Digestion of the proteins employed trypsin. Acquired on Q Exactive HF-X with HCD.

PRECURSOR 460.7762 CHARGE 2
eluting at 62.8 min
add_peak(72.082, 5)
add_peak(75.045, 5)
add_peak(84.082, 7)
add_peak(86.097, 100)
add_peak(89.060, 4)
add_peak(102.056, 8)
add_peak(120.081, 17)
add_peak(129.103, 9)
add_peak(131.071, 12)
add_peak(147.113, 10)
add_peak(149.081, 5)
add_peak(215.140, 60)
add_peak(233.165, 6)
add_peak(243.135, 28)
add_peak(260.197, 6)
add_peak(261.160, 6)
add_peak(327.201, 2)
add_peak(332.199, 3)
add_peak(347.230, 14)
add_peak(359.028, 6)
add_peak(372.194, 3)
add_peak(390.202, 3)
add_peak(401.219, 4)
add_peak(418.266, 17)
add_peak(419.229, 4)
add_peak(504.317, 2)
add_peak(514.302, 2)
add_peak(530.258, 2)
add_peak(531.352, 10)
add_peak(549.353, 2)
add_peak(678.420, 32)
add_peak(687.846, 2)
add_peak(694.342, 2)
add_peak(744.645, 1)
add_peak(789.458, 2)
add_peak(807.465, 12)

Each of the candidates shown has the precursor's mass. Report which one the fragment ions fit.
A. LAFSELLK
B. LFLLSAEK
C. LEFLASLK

Result: C, LEFLASLK. Matched b and y ions: 5 for A, 3 for B and 9 for C.

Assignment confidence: very strong
Fragment assignments:
imm K-NH3 84.08
imm L/I 86.10
imm E 102.06
imm F 120.08
y(1)-H2O 129.10
y(1) 147.11
a(2) 215.14
int FL-CO 233.17
b(2) 243.14
y(2) 260.20
int FL 261.16
int FLA 332.20
y(3) 347.23
b(3)-H2O 372.19
b(3) 390.20
y(4) 418.27
int FLAS 419.23
y(5) 531.35
y(6) 678.42
y(7)-H2O 789.46
y(7) 807.47